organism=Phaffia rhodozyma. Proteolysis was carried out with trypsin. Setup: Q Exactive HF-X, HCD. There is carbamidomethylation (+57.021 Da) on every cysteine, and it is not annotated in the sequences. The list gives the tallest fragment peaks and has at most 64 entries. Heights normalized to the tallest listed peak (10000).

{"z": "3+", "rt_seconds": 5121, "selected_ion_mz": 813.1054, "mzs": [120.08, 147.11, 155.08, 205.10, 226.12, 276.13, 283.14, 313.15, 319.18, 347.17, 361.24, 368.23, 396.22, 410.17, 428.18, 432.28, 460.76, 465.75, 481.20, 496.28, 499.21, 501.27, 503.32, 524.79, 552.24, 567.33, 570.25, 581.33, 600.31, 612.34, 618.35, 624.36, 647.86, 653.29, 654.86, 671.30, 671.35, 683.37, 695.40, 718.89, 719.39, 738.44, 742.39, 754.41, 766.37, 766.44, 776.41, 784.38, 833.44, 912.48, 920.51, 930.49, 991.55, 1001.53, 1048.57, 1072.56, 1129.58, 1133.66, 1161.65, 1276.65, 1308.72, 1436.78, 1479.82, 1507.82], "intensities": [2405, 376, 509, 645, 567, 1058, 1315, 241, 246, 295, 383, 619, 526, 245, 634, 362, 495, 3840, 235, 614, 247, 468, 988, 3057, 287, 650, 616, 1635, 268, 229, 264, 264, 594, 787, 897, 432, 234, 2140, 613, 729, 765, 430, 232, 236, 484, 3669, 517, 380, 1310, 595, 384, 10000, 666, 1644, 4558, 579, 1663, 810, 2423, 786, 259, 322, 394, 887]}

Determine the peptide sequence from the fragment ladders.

The precursor is at m/z 813.1054, its charge is 3+, and its neutral mass is 2436.294 Da.

For the y series, read from the C-terminus and start from water plus a proton (19.018):
y1 147.11: +128.09 = K
y3 361.24: +214.13 = perhaps L/I + T (order unknown)
y4 432.28: +71.04 = A
y5 503.32: +71.04 = A
y6 618.35: +115.03 = D
y7 719.39: +101.04 = T
y8 776.41: +57.02 = G
y9 833.44: +57.03 = G
y10 930.49: +97.05 = P
y11 1001.53: +71.04 = A
y12 1072.56: +71.03 = A
y13 1129.58: +57.02 = G
y14 1276.65: +147.07 = F
From the last y ion to the intact peptide (MH+): 1160.65 = an unread stretch

Beginning at a proton (1.007), read the b ions from the N-terminus:
b 624.36: +623.35 = an unread stretch
b 695.40: +71.04 = A
b 766.44: +71.04 = A
b 920.51: +154.07 = perhaps G + P (order unknown)
b 991.55: +71.04 = A
b 1048.57: +57.02 = G
b 1161.65: +113.08 = L/I
b 1308.72: +147.07 = F
b 1436.78: +128.06 = perhaps Q, or A + G (order unknown)
b 1507.82: +71.04 = A

Result: [623.35]AA[154.07]AGLFGAAPGGTDAA[214.13]K, incomplete where a mass is shown. Each L may be isoleucine.

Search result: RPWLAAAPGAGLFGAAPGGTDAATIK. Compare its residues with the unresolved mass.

RPWLA weighs 623.354, for the gap of 623.35.
PG weighs 154.074, for the gap of 154.07.
TI weighs 214.132, for the gap of 214.13.
Whole peptide: calculated 2436.291 Da, measured 2436.294.

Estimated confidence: 99%
Explained peaks: 120.08 is imm(F), 147.11 is y1, 155.08 is int(PG), 205.10 is int(FG), 226.12 is int(APG), 276.13 is int(FGA), 283.14 is int(PGAG), 313.15 is int(PGGT), 347.17 is int(FGAA), 361.24 is y3, 396.22 is int(PGAGL), 428.18 is int(PGGTD), 432.28 is y4, 460.76 is b9(2+), 465.75 is y10(2+), 496.28 is b10(2+), 499.21 is int(PGGTDA), 501.27 is y11(2+), 503.32 is y5, 524.79 is b11(2+), 581.33 is b12(2+), 618.35 is y6, 624.36 is b5, 654.86 is b13(2+), 683.37 is b14(2+), 695.40 is b6, 718.89 is b15(2+), 719.39 is y7, 738.44 is a7, 754.41 is b16(2+), 766.44 is b7, 776.41 is y8, 833.44 is y9, 912.48 is y10-18, 920.51 is b9, 930.49 is y10, 991.55 is b10, 1001.53 is y11, 1048.57 is b11, 1072.56 is y12, 1129.58 is y13, 1133.66 is a12, 1161.65 is b12, 1276.65 is y14, 1308.72 is b13, 1436.78 is b15, 1479.82 is a16, 1507.82 is b16